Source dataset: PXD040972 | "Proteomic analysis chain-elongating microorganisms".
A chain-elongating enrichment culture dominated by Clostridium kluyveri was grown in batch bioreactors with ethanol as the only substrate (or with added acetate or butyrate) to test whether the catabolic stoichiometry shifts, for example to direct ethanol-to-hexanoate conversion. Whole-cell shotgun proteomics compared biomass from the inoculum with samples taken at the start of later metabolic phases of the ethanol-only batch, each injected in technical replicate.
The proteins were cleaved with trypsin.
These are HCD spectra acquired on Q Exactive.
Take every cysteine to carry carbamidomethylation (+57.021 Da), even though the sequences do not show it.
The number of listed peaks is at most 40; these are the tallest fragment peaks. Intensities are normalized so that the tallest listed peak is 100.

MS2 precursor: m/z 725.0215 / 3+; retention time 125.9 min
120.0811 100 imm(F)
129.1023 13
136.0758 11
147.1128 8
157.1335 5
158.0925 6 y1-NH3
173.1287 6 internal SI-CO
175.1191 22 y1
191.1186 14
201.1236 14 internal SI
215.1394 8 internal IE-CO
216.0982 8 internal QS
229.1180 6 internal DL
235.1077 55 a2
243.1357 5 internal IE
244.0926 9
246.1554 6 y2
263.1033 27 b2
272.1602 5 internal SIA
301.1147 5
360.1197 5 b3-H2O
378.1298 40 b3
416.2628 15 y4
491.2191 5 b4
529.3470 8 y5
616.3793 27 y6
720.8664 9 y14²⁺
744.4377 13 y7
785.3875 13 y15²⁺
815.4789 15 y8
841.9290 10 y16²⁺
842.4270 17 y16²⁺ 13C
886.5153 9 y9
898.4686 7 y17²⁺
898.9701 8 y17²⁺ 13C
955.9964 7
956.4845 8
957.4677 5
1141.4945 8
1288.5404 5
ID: DFDLIEANEAFAAQSIAVAR + a sodium ion in place of a proton (+21.982 Da) (site open) (prob. 0.90)
Measured neutral mass: 2172.043 Da